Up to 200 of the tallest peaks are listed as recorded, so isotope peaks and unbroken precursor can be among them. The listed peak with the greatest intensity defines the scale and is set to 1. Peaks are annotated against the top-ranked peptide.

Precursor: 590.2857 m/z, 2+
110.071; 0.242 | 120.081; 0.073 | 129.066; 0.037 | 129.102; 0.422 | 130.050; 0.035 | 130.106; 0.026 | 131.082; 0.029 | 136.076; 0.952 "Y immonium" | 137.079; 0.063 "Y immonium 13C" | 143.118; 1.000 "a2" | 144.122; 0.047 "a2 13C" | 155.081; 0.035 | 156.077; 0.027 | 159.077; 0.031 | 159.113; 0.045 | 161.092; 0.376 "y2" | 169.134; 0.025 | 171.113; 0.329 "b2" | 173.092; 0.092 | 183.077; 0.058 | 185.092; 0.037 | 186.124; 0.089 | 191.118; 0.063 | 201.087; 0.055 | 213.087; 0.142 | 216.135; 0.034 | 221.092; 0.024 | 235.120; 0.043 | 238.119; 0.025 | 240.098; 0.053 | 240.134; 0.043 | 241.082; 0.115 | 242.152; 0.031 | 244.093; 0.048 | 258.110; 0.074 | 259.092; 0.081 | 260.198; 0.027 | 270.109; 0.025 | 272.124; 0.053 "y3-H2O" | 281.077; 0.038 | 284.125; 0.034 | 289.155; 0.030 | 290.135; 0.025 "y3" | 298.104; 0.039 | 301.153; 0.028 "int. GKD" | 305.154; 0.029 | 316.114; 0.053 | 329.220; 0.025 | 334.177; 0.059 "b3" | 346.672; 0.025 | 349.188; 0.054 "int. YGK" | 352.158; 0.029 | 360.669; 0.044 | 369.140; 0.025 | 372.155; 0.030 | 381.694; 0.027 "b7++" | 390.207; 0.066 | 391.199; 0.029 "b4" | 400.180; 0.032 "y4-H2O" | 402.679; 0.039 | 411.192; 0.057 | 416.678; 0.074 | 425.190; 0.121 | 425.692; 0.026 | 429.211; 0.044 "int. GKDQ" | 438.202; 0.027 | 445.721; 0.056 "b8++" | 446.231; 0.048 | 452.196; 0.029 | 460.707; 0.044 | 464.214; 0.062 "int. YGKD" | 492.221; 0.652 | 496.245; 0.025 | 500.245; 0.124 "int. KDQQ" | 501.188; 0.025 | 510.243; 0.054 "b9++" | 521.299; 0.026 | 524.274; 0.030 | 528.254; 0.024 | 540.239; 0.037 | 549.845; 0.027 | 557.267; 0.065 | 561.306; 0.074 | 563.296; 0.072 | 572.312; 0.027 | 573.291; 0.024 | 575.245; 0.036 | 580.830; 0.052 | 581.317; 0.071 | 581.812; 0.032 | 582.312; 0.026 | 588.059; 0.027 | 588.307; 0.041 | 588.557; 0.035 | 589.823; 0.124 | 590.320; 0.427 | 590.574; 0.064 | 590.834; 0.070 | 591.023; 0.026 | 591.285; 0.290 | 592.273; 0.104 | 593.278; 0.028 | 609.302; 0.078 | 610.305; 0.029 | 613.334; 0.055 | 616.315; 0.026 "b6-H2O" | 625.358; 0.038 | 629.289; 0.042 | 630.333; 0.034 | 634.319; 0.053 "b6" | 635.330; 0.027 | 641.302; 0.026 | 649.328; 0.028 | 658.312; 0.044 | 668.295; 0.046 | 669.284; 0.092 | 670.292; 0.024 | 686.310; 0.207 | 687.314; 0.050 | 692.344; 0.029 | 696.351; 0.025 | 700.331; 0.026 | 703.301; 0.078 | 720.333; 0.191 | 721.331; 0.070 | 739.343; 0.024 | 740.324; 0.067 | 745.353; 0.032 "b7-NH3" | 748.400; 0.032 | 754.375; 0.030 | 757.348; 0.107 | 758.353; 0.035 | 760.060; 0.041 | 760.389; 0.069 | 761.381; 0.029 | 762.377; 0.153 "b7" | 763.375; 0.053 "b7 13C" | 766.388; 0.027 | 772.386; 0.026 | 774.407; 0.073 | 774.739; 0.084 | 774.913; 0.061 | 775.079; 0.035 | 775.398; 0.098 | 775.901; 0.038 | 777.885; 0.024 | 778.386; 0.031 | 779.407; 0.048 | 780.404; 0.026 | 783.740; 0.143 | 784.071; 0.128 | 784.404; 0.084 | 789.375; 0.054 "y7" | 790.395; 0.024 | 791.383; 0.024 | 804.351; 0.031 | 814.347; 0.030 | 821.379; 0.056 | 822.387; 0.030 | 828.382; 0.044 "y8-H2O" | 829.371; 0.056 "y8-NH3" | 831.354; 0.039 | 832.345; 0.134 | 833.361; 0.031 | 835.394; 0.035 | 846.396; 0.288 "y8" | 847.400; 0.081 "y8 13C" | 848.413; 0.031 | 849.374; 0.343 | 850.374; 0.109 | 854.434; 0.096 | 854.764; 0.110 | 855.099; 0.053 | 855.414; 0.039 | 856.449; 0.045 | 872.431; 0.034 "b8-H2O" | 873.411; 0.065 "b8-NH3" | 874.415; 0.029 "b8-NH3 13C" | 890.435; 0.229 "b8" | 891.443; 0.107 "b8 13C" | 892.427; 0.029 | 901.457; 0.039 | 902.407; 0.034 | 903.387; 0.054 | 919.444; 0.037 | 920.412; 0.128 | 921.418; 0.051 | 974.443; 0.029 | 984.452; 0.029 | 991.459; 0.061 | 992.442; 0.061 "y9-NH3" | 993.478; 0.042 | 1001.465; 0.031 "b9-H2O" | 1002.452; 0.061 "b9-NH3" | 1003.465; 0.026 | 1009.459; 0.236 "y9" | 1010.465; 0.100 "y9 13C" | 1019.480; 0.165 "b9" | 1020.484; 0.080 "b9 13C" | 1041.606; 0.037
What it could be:
1. GLYGKDQQEAA (99%)
Theoretical neutral mass: 1178.5568 Da
Mass error: +0.1 ppm
Backbone bonds with an ion: 7 of 10
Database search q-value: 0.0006
Source protein: Glutathione S-transferase P (GSTP1, P09211)
Residues: 78-88
Observed mass: 1178.557 Da
Order not fixed by the main ion series: G1-L2, K5-D6

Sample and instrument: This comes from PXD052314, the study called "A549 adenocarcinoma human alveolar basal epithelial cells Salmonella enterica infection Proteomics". Species in the dataset: Escherichia coli and Homo sapiens. Conditions of this sample: strain: A549; material: cells. Protease digestion: not performed. How were the spectra acquired? On Orbitrap Exploris 480, using HCD.